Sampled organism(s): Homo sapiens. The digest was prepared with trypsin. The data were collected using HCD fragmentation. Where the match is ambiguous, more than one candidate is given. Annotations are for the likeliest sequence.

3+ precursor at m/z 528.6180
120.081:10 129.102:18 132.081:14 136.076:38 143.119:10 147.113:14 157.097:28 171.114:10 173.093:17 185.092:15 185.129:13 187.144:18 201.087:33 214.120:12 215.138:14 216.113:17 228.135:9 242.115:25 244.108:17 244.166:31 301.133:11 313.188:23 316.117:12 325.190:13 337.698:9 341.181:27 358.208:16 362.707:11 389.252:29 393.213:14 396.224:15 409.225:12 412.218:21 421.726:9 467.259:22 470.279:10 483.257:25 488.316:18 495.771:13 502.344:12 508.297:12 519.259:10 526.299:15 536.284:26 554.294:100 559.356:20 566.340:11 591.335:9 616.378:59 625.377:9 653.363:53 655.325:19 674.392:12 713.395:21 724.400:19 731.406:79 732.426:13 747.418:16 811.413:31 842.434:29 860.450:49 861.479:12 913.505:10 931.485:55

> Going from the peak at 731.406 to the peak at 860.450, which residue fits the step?
Subtraction gives 129.044, which matches the residue mass of glutamate (E) (129.043).

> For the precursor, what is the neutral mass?
1582.832 Da, which is the difference m/z − 1.00728 multiplied by 3.

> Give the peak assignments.
y1	147.113
y2	389.252
y4	559.356
y5	616.378
y6	731.406
y7	860.450
y8	931.485
y14 3+	467.259
b2	185.092
b3	242.115
b4	341.181
b5	412.218
b6	483.257
b7	554.294
b8	653.363
b9	724.400
y1-H2O	129.102
y6-H2O	713.395
y7-H2O	842.434
y7-H2O 2+	421.726
b7-H2O	536.284
a2	157.097
a3	214.120
a4	313.188
a7	526.299
a8	625.377
VA-CO internal	143.119
VA internal	171.114
AE-CO internal	173.093
AE internal	201.087
GVA internal	228.135
AED internal	316.117
PGVA internal	325.190
PGVAA internal	396.224
GGLK[GG] internal	470.279

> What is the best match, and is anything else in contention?
SPGVAAAVAEDGGLK[GG]K 0.99